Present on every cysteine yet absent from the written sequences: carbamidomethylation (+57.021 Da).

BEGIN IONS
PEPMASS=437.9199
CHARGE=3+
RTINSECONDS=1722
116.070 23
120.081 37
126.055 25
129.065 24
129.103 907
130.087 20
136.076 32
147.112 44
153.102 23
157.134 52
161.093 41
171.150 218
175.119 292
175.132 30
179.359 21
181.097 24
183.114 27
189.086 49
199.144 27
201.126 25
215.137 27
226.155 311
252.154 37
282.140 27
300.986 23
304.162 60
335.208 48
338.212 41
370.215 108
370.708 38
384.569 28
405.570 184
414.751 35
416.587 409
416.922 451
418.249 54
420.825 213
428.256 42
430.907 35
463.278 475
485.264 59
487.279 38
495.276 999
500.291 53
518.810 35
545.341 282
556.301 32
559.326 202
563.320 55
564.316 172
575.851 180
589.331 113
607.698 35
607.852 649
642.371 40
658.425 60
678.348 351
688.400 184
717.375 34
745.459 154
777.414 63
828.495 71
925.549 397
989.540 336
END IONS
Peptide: PPKPM(+15.99)SLKIER
Conf.: 0.99
Modifications: oxidation on M5; Monoisotopic mass: 1310.7380 Da; Share of listed intensity explained: 57%; Cleavages seen: 8 of 10; Protein: T-complex protein 10A homolog 1 (TCP10L, Q8TDR4); Protein positions: 164-174; Organism: Homo sapiens
Fragment annotation: 153.102: b3-H2O^2+, 175.119: y1, 304.162: y2, 405.570: y10^3+, 416.587: p-CH4SO^3+, 416.922: p-CH4SO^3+ 13C, 463.278: y8-CH4SO^2+, 495.276: y8^2+, 545.341: y4, 559.326: y9^2+, 575.851: y10-CH4SO^2+, 607.852: y10^2+, 658.425: y5, 745.459: y6, 828.495: y7-CH4SO, 925.549: y8-CH4SO, 989.540: y8

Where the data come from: Taxonomy: Homo sapiens. The spectra were recorded with HCD fragmentation.